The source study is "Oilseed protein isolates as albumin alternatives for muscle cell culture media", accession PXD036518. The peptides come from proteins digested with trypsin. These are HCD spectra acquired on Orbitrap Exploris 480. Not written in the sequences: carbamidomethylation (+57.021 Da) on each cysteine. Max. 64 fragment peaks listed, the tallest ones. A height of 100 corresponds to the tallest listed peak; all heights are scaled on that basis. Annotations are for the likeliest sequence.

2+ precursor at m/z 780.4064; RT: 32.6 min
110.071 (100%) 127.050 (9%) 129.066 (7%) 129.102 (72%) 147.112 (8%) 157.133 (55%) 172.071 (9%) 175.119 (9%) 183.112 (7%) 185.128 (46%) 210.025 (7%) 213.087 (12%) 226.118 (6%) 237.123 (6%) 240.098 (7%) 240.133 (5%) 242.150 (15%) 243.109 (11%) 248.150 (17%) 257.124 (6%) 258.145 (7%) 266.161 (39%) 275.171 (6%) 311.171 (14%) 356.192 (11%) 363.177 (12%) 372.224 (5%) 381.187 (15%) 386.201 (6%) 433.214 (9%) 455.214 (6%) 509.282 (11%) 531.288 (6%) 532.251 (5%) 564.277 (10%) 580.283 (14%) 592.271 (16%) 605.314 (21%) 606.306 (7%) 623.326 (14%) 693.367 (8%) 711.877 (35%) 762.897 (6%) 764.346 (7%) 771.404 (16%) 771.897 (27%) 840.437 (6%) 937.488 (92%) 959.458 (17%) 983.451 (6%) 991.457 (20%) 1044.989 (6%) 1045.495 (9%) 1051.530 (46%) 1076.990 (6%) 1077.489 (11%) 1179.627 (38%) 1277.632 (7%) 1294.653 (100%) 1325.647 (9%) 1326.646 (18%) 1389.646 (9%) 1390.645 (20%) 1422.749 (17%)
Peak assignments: {"110.071": "imm H", "1294.653": "y11", "937.488": "y8", "1051.530": "y9", "266.161": "b2", "1179.627": "y10", "711.877": "y12^2", "771.897": "prec-NH3^2", "605.314": "b5-H2O", "1422.749": "y12", "248.150": "b2-H2O", "771.404": "prec-H2O^2", "381.187": "b3", "580.283": "y5", "623.326": "b5", "363.177": "b3-H2O", "509.282": "b4", "433.214": "y4", "175.119": "y1", "693.367": "y6", "1277.632": "y11-NH3", "840.437": "y7", "372.224": "internal KN(deam)K"}
Possible sequences:
1. HKN(deam)KNPFLFGSNR 0.99
Mods: deamidation on N3 | Formula: C70H106N22O19 | Explained intensity: 55% | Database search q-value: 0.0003 | Order taken from the database: G10-N12